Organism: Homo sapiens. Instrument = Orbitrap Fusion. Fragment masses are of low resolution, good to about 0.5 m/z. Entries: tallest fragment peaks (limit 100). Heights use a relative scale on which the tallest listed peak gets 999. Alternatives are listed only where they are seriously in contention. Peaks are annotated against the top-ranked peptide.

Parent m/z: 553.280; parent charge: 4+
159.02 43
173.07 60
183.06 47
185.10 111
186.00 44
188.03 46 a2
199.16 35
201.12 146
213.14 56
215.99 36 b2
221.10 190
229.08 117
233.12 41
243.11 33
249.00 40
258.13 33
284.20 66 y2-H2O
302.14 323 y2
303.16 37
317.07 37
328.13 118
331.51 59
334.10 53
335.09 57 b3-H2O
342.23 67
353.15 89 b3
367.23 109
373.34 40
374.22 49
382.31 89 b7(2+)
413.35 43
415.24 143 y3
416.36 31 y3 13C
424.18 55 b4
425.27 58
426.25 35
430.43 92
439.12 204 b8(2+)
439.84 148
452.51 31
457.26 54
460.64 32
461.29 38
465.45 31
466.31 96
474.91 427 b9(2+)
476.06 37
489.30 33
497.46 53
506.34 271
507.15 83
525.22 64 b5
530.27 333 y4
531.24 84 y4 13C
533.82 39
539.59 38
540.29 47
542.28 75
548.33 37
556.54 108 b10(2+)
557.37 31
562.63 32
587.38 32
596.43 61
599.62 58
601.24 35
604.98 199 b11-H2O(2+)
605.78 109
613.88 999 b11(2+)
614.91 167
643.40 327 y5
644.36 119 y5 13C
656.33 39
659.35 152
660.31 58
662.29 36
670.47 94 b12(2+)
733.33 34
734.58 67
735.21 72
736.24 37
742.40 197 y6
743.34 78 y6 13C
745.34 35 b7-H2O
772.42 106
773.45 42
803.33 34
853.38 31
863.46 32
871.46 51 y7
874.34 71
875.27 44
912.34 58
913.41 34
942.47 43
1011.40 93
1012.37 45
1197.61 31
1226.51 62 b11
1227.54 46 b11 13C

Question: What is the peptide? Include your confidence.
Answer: NTHATTHNAYDLEVIDIFK(+8), probability 0.99

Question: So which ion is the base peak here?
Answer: m/z 613.88 corresponds to b11(2+), i.e. the first 11 residues (NTHATTHNAYD), charge 2+.

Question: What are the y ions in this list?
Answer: y2, y3, y4, y5, y6 and y7.